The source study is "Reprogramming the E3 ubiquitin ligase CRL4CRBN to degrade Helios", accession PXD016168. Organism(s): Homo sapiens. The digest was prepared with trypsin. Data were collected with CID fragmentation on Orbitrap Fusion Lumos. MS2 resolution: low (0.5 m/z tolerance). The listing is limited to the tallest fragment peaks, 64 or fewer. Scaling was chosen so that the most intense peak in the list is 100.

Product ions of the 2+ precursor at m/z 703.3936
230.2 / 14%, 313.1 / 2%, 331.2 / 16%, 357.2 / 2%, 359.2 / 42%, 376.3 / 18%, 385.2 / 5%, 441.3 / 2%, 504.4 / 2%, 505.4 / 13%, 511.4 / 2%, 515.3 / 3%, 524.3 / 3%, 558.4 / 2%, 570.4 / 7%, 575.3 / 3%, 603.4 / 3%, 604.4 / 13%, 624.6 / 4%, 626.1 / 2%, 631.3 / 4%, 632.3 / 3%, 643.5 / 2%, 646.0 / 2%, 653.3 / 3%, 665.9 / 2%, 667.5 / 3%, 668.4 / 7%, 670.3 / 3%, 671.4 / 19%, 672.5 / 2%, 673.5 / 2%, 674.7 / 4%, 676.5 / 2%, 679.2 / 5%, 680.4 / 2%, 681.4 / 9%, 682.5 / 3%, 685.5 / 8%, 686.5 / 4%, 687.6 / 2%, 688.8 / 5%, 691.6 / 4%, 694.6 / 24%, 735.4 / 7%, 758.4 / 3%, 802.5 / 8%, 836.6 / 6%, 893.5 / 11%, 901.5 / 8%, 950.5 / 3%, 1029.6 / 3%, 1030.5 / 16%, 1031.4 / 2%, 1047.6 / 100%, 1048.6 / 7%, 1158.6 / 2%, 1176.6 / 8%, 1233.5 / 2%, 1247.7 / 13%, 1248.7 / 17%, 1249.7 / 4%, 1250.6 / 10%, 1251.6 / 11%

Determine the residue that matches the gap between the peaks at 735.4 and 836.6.
For a gap of 101.2, the match is threonine (T), with residue mass 101.0.

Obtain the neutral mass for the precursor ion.
M = (m/z − 1.00728) × 2 = 1404.773 Da.

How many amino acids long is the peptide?
It has 8 residues.

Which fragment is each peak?
331.2 a1
359.2 b1
376.3 y1
505.4 y2
524.3 y7 2+
570.4 b3
604.4 y3
643.5 a4
653.3 b4-H2O
671.4 b4
672.5 b4 isotope
694.6 precursor-H2O 2+
735.4 y4
802.5 b5
836.6 y5
901.5 b6
950.5 y6
1029.6 y7-H2O
1030.5 b7
1031.4 b7 isotope
1047.6 y7
1048.6 y7 isotope

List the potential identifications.
(tmt)-EPNTMVEK(tmt), confident, 99%

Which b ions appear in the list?
b1, b3, b4, b5, b6 and b7.

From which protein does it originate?
Transport and Golgi organization protein 1 homolog (MIA3, Q5JRA6), residues 805 to 812.

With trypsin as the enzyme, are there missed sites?
None were missed.

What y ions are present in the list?
y1, y2, y3, y4, y5, y6 and y7.